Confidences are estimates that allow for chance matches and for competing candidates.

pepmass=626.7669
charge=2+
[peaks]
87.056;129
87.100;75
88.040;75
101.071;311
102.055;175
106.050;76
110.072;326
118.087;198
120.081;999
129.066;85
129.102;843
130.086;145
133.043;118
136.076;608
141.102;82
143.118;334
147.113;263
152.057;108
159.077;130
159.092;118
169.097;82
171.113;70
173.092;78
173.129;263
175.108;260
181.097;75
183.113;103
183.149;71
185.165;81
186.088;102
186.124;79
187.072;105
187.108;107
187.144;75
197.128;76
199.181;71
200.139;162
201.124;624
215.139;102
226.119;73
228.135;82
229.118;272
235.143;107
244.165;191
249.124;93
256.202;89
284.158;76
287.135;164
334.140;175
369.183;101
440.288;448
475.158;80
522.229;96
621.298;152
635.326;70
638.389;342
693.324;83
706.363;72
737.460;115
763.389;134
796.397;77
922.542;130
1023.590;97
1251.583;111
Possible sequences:
#1 ADFAQAC[+57.0215]QDAGV (confidence 55%)
#2 none of these (confidence 45%)
Fragment assignments: [(118.087, "y1"), (175.108, "y2"), (187.072, "b2"), (334.140, "b3"), (228.135, "y3-H2O"), (159.077, "a2"), (88.040, "immonium D"), (101.071, "immonium Q"), (120.081, "immonium F"), (133.043, "immonium C(cam)")]

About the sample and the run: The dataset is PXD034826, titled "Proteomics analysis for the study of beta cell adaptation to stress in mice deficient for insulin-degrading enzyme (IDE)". Sample organism: Mus musculus. Experimental condition: strain: NOD; material: pancreatic islets. Protease for the digest: trypsin. Instrument for these spectra: timsTOF. Fragment m/z values are singly charged equivalents where a charge could be assigned, and as recorded otherwise.